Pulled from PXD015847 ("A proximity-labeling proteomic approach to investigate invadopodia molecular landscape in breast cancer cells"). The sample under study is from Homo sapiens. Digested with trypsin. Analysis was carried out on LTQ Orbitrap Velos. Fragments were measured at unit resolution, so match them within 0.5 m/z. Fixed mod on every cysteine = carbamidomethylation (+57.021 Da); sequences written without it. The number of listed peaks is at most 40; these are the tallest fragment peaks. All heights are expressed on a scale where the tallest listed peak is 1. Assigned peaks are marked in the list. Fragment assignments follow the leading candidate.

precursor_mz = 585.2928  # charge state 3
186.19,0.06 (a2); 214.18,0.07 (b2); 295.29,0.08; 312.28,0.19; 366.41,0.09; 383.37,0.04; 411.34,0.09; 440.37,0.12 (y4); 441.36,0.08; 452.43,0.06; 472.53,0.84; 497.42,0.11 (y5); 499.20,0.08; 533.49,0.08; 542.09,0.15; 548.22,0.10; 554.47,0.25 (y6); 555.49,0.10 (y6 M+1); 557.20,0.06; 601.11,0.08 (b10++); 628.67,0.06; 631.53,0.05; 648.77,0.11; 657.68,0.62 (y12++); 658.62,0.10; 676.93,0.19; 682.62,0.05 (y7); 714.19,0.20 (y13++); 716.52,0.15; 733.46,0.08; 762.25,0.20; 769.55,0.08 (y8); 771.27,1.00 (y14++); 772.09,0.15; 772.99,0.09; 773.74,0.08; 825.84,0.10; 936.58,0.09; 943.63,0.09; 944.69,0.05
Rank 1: NVNLWDKN(deam)SQGGPAPR (moderate); NVN(deam)LWDKNSQGGPAPR (very weak)
Source protein: Trinucleotide repeat-containing gene 6B protein (TNRC6B, Q9UPQ9) | Position in protein: 906-921 | Organism: Homo sapiens